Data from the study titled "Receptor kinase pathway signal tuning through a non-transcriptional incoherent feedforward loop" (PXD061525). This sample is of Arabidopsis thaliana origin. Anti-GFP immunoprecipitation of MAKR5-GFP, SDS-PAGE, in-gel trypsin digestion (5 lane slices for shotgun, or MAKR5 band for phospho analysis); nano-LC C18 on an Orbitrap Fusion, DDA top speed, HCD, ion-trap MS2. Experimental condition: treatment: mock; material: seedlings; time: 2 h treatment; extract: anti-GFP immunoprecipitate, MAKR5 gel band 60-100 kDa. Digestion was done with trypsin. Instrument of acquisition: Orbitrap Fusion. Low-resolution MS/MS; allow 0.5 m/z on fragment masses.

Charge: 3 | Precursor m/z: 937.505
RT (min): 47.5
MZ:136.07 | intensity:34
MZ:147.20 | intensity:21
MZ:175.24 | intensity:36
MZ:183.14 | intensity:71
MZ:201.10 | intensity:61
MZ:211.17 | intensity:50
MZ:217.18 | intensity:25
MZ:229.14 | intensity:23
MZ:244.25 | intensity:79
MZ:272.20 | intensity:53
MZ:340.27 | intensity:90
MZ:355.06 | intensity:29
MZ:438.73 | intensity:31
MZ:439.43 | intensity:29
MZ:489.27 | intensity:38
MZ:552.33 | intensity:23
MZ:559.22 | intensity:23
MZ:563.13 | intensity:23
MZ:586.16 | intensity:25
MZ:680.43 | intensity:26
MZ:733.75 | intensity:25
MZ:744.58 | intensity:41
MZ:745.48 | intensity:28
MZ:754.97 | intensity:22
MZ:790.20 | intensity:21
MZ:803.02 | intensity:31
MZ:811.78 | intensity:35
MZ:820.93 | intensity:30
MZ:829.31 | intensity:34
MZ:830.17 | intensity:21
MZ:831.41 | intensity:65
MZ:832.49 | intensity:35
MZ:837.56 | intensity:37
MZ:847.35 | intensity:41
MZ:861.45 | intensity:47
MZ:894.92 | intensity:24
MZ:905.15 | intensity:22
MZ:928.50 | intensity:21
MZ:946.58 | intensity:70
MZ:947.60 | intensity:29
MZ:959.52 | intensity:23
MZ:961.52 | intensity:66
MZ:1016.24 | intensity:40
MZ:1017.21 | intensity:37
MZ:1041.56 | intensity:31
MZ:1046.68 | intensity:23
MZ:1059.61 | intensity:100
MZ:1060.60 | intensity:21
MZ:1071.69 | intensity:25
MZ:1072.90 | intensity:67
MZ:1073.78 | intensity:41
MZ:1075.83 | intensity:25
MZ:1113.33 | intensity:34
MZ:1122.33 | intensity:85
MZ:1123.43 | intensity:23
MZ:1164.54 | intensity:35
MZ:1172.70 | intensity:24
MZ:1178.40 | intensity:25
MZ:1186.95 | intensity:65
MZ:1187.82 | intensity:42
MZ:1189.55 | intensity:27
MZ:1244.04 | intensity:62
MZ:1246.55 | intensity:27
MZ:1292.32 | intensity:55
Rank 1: DIPIEVLELDNKNDKIIAFAWEPK
Confidence in the match: secure
Calculated monoisotopic mass: 2809.4902 Da | Matched intensity: 28% | Bonds covered: 12 of 23 | Observed mass: 2809.493 Da | Residues the ladder does not order: D1-I2, E8-L9, N11-I16, I17-A20, W21-E22
Peaks accounted for:
147.20 y(1)
201.10 a(2)
229.14 b(2)
244.25 y(2)
355.06 y(3)-H2O
439.43 b(4)
559.22 y(4)
829.31 y(21)+++
837.56 y(14)++
894.92 y(15)++
961.52 y(8)
1016.24 y(17)++
1072.90 y(18)++
1122.33 y(19)++
1186.95 y(20)++